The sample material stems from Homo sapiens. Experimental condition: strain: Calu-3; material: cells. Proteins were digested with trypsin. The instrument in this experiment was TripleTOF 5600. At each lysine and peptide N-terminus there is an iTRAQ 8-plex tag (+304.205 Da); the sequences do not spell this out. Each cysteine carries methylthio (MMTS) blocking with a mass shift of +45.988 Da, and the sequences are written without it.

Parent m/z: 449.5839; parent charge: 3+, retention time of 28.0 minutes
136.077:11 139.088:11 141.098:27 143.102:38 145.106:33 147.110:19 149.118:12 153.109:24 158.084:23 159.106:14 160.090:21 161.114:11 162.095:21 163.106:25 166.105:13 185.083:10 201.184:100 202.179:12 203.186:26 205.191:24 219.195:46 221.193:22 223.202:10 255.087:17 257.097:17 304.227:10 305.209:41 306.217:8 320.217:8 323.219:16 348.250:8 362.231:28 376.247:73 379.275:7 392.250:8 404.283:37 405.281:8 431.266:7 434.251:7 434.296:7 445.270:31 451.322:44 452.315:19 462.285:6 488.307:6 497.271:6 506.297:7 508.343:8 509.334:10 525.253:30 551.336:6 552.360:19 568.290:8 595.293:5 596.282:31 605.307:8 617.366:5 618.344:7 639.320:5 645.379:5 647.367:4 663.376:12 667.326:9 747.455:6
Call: ACAAQTK
Conf.: 98%
Runners-up: nothing close
Modified residues: only the fixed ones | Calculated mass: 1345.7308 Da | Precursor error: -0.7 ppm | Bond coverage: 6 of 6 | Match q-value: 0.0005 | Protein match: 26S proteasome regulatory subunit 6A (PSMC3, P17980) | Position in protein: 239-245 | Order taken from the database: none
Fragment ions: 348.250 = a1 | 376.247 = b1 | 434.296 = y1-NH3 | 451.322 = y1 | 525.253 = b2 | 552.360 = y2 | 568.290 = a3 | 596.282 = b3 | 667.326 = b4